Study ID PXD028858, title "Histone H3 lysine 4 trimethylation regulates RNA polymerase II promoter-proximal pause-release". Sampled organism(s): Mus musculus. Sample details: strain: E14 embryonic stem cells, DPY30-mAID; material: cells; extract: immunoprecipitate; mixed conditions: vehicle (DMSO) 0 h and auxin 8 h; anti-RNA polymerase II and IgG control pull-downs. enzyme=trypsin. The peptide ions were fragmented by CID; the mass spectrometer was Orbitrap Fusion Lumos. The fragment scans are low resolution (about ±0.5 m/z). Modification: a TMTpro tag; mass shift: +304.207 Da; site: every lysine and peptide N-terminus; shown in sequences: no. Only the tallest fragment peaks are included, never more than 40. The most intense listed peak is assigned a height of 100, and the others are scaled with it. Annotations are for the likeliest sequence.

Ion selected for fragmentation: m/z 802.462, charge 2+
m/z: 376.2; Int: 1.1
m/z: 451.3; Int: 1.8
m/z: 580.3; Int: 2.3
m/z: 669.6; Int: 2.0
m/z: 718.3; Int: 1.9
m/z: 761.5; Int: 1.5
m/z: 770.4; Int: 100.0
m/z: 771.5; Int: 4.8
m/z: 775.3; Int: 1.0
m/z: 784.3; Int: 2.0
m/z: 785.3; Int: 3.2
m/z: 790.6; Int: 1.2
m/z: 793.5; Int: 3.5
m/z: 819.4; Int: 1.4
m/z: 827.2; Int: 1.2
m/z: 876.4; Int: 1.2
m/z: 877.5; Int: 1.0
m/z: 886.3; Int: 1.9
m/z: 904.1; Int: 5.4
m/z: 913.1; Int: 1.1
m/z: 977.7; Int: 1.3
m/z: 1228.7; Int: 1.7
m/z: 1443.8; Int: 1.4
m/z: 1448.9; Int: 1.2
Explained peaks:
376.2  b1
718.3  b4
785.3  y7
793.5  precursor-H2O^2+
819.4  b5
876.4  b6
Suggested sequence: ATQLTGPVM(ox)PIR, probability 0.80